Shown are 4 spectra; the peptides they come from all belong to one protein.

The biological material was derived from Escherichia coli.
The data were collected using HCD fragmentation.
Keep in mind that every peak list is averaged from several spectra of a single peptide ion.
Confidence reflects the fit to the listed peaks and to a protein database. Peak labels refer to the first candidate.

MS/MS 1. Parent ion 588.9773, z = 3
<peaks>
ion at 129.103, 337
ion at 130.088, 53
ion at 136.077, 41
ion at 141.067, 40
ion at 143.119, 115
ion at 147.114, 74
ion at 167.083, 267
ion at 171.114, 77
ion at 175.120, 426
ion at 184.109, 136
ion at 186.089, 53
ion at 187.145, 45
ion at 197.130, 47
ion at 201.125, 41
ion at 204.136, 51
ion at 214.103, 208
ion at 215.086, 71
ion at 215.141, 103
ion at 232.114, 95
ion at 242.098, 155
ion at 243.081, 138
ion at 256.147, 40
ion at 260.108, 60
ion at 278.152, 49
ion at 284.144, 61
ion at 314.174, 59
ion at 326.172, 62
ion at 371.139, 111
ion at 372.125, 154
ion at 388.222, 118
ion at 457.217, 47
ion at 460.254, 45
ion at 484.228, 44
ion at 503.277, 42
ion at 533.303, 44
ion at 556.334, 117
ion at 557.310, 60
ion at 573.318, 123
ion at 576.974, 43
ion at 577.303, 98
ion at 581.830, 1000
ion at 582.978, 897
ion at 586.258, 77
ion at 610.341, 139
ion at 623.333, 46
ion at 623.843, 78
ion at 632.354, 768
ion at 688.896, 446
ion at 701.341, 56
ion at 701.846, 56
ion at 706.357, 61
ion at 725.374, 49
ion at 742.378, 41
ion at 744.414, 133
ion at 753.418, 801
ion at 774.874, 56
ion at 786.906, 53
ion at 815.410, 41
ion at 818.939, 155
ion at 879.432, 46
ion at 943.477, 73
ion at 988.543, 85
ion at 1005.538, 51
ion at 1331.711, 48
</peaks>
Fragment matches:
175.120  y1+ +R
460.254  y4+ +VAD
725.374  y6+ +QH
533.303  y9++ +AIR
581.830  y10++ +P
632.354  y11++ +T
688.896  y12++ +I
753.418  y13++ +E
818.939  y14++ +M
260.108  b2+ +QM
573.318  y10-NH3++
623.843  y11-NH3++
744.414  y13-H2O++
242.098  b2-H2O+
243.081  b2-NH3+
371.139  b3-H2O+
372.125  b3-NH3+
484.228  b4-H2O+
586.258  b5-NH3+
786.906  b14-H2O++
232.114  a2+
582.978  parent-H2O+++
143.119  internal VA-CO
171.114  internal VA
187.145  internal IT-CO
197.130  internal IT-H2O
215.141  internal IT
Call: QMEITPAIRQHVADR (very strong)

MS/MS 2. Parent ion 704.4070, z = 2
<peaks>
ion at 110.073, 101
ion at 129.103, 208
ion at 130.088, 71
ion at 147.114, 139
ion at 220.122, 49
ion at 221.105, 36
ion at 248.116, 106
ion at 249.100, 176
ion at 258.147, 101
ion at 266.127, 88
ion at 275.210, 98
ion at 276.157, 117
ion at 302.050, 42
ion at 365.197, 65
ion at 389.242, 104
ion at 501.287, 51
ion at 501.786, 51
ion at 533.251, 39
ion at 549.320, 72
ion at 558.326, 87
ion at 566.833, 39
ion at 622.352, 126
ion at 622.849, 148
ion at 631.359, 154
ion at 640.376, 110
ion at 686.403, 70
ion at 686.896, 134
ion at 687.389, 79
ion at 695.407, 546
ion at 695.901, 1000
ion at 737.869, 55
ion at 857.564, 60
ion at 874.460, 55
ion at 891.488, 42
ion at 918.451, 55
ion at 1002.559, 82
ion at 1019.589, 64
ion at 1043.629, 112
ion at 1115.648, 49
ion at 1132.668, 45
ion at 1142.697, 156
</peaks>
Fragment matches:
147.114  y1+ +K
276.157  y2+ +E
389.242  y3+ +L
857.564  y7+
1043.629  y9+ +AD
1142.697  y10+ +V
640.376  y11++ +H
266.127  b2+ +QH
365.197  b3+ +V
891.488  b8+
1019.589  b9+ +K
1132.668  b10+ +L
566.833  b10++
631.359  b11++ +E
129.103  y1-H2O+
130.088  y1-NH3+
258.147  y2-H2O+
248.116  b2-H2O+
249.100  b2-NH3+
533.251  b5-H2O+
874.460  b8-NH3+
1002.559  b9-NH3+
501.287  b9-H2O++
501.786  b9-NH3++
1115.648  b10-NH3+
558.326  b10-NH3++
622.352  b11-H2O++
622.849  b11-NH3++
695.407  parent-H2O++
695.901  parent-NH3++
110.073  immonium H
Call: QHVADRLAKLEK (very strong)

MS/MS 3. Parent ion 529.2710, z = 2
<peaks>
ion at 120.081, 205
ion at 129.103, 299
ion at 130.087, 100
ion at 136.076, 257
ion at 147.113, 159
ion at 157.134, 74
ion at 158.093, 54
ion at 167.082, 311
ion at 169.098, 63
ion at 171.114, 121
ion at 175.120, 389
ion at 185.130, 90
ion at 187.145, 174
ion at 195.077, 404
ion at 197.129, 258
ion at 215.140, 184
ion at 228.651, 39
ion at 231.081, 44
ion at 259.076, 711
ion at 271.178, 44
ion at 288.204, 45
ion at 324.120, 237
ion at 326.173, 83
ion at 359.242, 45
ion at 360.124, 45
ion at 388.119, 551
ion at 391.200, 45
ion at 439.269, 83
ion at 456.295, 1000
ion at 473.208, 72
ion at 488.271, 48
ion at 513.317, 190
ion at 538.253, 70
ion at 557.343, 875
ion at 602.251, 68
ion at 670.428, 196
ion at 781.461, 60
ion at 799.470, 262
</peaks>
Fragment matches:
175.120  y1+ +R
288.204  y2+ +I
359.242  y3+ +A
456.295  y4+ +P
228.651  y4++
557.343  y5+ +T
670.428  y6+ +I
799.470  y7+ +E
259.076  b2+ +Q[Gln->pyro-Glu]M[Oxidation]
388.119  b3+ +E
602.251  b5+ +IT
158.093  y1-NH3+
271.178  y2-NH3+
439.269  y4-NH3+
781.461  y7-H2O+
195.077  b2-CH4SO+
324.120  b3-CH4SO+
538.253  b5-CH4SO+
231.081  a2+
360.124  a3+
157.134  internal AI-CO
169.098  internal PA
185.130  internal AI
187.145  internal IT-CO
197.129  internal IT-H2O
215.140  internal IT
Call: Q[Gln->pyro-Glu]M[Oxidation]EITPAIR (very strong)

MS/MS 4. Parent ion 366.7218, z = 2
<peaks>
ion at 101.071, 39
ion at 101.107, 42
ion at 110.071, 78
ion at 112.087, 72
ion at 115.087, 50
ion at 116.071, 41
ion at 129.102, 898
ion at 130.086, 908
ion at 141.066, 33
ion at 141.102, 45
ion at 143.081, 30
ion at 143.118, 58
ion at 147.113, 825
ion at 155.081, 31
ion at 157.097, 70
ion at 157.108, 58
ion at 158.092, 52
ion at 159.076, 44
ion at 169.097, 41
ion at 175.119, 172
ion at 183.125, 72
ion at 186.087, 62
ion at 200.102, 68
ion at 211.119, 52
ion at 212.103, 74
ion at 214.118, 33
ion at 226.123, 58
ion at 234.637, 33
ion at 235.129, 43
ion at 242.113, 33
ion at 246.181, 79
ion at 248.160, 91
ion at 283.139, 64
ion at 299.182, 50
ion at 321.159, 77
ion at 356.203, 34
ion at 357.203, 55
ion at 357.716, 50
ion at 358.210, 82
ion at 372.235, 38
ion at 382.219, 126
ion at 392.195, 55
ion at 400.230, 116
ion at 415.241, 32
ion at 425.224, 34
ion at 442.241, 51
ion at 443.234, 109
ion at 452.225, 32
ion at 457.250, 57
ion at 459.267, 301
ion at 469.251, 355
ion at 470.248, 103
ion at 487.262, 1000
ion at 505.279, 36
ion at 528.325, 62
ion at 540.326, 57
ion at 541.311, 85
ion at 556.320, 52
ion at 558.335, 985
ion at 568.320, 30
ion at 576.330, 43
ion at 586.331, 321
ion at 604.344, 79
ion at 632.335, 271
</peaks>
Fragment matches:
147.113  y1+ +K
246.181  y2+ +V
576.330  y6+
299.182  b3+ +RAA
400.230  b4+ +T
487.262  b5+ +S
586.331  b6+ +V
129.102  y1-H2O+
130.086  y1-NH3+
211.119  b2-NH3+
382.219  b4-H2O+
469.251  b5-H2O+
235.129  b5-H2O++
568.320  b6-H2O+
372.235  a4+
459.267  a5+
558.335  a6+
357.716  parent-H2O++
358.210  parent-NH3++
115.087  internal AA-CO
143.081  internal AA
101.107  immonium K
112.087  immonium R-NH3
470.248  b5-H2O+ iso1
Call: RAATSVK (very strong)

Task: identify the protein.
Ribosome-associated inhibitor A (raiA, P0AD49).

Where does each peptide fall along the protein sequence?
QMEITPAIR (9-17), QMEITPAIRQHVADR (9-23), QHVADRLAKLEK (18-29), RAATSVK (96-102).

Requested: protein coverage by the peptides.
The sequence coverage is 28 of 113 residues, equal to 25%.